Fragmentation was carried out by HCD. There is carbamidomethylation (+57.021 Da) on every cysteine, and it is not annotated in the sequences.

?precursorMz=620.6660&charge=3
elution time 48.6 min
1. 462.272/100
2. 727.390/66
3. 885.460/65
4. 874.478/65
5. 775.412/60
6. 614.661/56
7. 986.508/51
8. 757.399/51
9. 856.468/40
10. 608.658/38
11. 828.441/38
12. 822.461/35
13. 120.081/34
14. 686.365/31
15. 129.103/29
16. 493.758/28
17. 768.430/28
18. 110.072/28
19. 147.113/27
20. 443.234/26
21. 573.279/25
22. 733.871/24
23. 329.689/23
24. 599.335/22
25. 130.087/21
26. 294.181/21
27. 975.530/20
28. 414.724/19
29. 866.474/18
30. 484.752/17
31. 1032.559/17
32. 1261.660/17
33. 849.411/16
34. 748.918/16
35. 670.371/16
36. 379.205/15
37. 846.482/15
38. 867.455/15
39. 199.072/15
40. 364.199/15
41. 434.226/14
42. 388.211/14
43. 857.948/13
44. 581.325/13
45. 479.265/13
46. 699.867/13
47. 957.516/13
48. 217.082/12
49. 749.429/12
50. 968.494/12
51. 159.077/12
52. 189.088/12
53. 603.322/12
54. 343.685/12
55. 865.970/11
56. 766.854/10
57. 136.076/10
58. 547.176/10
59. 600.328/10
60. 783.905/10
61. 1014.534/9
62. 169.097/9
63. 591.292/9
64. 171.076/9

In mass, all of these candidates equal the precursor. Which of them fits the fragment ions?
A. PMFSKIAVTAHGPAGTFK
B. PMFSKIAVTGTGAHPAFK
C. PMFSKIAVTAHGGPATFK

Candidate B: PMFSKIAVTGTGAHPAFK. Per candidate, the matched b and y ions number 12 for A, 22 for B and 12 for C.

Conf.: high
Peaks accounted for: {"y1": 147.113, "y2": 294.181, "y4": 462.272, "y5": 599.335, "y6": 670.371, "y7": 727.390, "y7^2": 364.199, "y8": 828.441, "y8^2": 414.724, "y9": 885.460, "y9^2": 443.234, "y10": 986.508, "y10^2": 493.758, "b5": 591.292, "b7": 775.412, "b7^2": 388.211, "b8": 874.478, "b9": 975.530, "b10": 1032.559, "b13": 1261.660, "b14^2": 699.867, "b16^2": 783.905, "y1-18": 129.103, "y1-17": 130.087, "y9-18": 867.455, "y9-18^2": 434.226, "y10-18": 968.494, "y10-18^2": 484.752, "b5-18": 573.279, "b6-18": 686.365, "b6-18^2": 343.685, "b7-18": 757.399, "b7-18^2": 379.205, "b8-18": 856.468, "b9-18": 957.516, "b9-18^2": 479.265, "b10-18": 1014.534, "precursor-18^3": 614.661, "internal TG": 159.077, "internal PA": 169.097, "H immonium": 110.072, "F immonium": 120.081}